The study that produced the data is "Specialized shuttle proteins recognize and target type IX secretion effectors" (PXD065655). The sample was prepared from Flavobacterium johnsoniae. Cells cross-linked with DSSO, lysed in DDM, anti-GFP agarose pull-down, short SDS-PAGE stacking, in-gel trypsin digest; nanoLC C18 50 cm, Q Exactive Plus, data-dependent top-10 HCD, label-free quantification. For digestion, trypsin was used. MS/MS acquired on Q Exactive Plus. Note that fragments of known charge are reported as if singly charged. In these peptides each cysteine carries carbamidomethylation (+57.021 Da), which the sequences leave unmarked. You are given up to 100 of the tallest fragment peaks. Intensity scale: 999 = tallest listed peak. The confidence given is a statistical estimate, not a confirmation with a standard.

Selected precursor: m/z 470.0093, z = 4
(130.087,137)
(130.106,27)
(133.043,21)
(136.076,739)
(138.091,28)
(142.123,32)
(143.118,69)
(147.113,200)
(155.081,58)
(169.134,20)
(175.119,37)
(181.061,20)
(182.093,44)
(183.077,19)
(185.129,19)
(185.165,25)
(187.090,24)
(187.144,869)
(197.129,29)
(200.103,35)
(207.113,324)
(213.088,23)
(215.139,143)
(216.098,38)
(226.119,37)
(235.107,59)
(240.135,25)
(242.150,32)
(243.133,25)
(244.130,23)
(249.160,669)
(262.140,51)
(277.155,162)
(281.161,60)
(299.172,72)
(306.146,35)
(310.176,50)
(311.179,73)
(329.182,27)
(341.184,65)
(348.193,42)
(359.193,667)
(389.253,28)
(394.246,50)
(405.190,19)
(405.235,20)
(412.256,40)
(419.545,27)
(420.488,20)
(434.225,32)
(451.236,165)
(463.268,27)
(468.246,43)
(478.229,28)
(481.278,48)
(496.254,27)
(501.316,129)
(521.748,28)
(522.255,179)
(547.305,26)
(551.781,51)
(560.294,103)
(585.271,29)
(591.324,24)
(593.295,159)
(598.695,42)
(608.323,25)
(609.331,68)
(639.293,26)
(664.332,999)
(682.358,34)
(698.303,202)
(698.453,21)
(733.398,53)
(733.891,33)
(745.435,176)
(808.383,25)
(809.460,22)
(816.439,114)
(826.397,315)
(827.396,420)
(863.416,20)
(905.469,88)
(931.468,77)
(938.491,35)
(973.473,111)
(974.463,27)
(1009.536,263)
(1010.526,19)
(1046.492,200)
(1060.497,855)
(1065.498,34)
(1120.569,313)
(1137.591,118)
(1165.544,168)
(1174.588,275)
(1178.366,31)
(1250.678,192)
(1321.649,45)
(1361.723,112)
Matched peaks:
130.087  y1-NH3+
136.076  imm(Y)
147.113  y1+
182.093  b2-H2O+
183.077  b2-NH3+
200.103  b2+
281.161  b3-H2O+
299.172  b3+
329.182  int. ISQ
341.184  y5++
389.253  y3+
394.246  b4-H2O+
405.235  y6++
412.256  b4+
481.278  b5-H2O+
560.294  y9-H2O++
609.331  b6-H2O+
664.332  y5-NH3+
733.398  y12++
809.460  y6+
938.491  y7+
1009.536  y8+
1120.569  y9-NH3+
1137.591  y9+
1250.678  y10+
1361.723  y11-NH3+
Peptide matches: {"QAVISQLQAEKYENKK": "99%"}
Modified residues: none | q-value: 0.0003 | Taxon: Flavobacterium johnsoniae | Observed mass: 1876.008 Da | Residues the ladder does not order: Q1-A2, S5-Q6, Y12-E13, N14-K15